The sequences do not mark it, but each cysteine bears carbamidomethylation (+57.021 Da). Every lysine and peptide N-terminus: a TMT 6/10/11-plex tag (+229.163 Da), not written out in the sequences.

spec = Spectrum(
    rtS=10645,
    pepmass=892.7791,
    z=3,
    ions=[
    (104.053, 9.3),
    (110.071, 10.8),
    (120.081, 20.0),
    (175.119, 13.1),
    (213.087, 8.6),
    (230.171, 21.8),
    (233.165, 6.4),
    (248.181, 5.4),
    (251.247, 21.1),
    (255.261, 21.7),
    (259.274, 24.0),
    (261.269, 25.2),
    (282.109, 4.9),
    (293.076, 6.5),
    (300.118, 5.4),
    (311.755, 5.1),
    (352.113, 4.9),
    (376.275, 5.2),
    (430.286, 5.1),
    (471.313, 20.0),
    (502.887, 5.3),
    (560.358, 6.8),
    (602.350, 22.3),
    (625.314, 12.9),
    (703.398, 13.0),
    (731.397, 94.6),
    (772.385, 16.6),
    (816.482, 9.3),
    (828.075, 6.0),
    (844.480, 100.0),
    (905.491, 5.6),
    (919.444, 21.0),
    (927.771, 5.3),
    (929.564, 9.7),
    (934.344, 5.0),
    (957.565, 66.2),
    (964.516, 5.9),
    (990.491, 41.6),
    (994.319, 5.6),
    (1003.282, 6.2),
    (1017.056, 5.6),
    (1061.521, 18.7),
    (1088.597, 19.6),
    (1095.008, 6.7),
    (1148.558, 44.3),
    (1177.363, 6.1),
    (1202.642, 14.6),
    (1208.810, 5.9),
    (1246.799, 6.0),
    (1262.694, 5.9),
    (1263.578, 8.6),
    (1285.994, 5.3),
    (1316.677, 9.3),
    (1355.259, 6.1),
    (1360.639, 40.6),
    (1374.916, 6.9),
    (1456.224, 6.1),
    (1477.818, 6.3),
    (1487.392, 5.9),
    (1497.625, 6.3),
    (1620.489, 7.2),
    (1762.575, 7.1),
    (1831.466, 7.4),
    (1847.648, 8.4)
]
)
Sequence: LQMELLMNNPDSAAFFNAQHR
Confidence: very high
Precursor mass error: +0.1 ppm
Share of listed intensity explained: 71%
Bond coverage: 16 of 20
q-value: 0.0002
What each peak is: y1+ = 175.119; y5+ = 625.314; y6+ = 772.385; y7+ = 919.444; y8+ = 990.491; y9+ = 1061.521; y10+ = 1148.558; y11+ = 1263.578; y12+ = 1360.639; b2+ = 471.313; b3+ = 602.350; b4+ = 731.397; b5+ = 844.480; b6+ = 957.565; b7+ = 1088.597; b8+ = 1202.642; b9+ = 1316.677; y19-NH3++ = 1095.008; a4+ = 703.398; a5+ = 816.482; a6+ = 929.564; internal PD = 213.087; internal PDS-H2O = 282.109; internal PDS = 300.118; M immonium = 104.053; H immonium = 110.071; F immonium = 120.081; intact tag = 230.171

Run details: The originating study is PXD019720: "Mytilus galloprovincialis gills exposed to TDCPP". The sample was prepared from Mytilus galloprovincialis. Proteins were cut into peptides with trypsin. The instrument was LTQ Orbitrap Elite.